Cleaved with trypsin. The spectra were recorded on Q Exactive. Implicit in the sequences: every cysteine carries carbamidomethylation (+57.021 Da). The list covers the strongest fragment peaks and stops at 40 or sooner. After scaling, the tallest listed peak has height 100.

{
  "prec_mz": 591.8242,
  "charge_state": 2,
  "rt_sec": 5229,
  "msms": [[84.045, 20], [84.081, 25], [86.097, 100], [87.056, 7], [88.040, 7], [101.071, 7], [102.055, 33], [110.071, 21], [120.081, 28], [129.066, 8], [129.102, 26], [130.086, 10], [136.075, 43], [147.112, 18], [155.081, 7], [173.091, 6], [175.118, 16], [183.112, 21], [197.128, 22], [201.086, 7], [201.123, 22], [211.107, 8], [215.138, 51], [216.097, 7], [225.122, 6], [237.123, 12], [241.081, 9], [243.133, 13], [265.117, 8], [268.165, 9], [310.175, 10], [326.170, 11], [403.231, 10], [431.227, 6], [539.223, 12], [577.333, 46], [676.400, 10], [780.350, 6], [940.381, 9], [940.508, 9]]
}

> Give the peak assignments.
147.112 -> y1 +K, 310.175 -> y2 +Y, 577.333 -> y5 +PGL, 676.400 -> y6 +V, 940.508 -> y8 +TY, 243.133 -> b2 +EI, 129.102 -> y1-H2O, 130.086 -> y1-NH3, 225.122 -> b2-H2O, 326.170 -> b3-H2O, 102.055 -> a1, 215.138 -> a2, 155.081 -> internal-PG, 197.128 -> internal-VP, 237.123 -> internal-TY-CO, 265.117 -> internal-TY, 268.165 -> internal-PGL, 431.227 -> internal-PGLY, 84.045 -> E-H2O immonium, 84.081 -> K-NH3 immonium, 86.097 -> L/I immonium, 136.075 -> Y immonium

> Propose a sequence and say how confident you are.
EITYVPGLYK - firm, 99%

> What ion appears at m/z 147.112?
The ion observed at m/z 147.112 is y1. It represents the last residue (K), charge 1+.

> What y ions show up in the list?
y1, y2, y5, y6 and y8.

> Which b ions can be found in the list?
b2.